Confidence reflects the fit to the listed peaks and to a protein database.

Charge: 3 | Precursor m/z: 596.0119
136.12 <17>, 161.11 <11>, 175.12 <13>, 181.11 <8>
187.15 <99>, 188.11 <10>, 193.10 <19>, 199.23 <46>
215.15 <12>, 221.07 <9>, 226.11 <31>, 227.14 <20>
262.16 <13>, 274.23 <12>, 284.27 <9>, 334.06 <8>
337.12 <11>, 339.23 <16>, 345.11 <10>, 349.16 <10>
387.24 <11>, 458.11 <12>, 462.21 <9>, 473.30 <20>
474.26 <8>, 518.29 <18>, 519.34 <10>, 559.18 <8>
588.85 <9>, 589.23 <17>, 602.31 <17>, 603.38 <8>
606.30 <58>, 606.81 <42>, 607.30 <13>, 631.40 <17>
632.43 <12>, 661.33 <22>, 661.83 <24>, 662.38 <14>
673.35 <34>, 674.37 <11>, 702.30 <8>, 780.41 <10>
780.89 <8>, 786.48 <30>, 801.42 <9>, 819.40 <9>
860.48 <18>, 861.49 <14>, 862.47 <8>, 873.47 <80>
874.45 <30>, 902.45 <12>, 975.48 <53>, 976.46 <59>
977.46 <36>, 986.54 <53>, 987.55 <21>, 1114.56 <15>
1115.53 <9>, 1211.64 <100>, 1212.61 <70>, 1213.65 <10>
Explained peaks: 175.12 y1 +R, 473.30 y4 +GLK, 602.31 y5 +E, 673.35 y6 +A, 786.48 y7 +L, 873.47 y8 +S, 986.54 y9 +I, 1114.56 y10 +Q, 1211.64 y11 +P, 606.30 y11^2+, 780.41 y14^2+ +GYQ, 284.27 b3 +ILG, 661.33 y12-H2O^2+, 199.23 a2, 337.12 y6^2+ or b6^2+, 136.12 imm. Y, 474.26 y4 isotope, 603.38 y5 isotope, 674.37 y6 isotope, 874.45 y8 isotope, 987.55 y9 isotope, 1115.53 y10 isotope, 1212.61 y11 isotope
Interpretation: ILGYQPQISLAEGLKR
Certainty: almost certain
Modified residues: none
Backbone bonds with an ion: 11 of 15
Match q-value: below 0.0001
Protein: NAD-dependent epimerase/dehydratase (Tery_2514, Q111V4)
Residues: 291-306
Order not fixed by the main ion series: Y4-Q5, G13-K15

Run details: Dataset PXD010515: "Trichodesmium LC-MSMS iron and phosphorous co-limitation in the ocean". Origin (species): Trichodesmium erythraeum IMS101. Sample conditions: strain: IMS101. Proteolysis was carried out with trypsin. Spectra from Orbitrap Fusion. Low-resolution MS/MS; allow 0.5 m/z on fragment masses.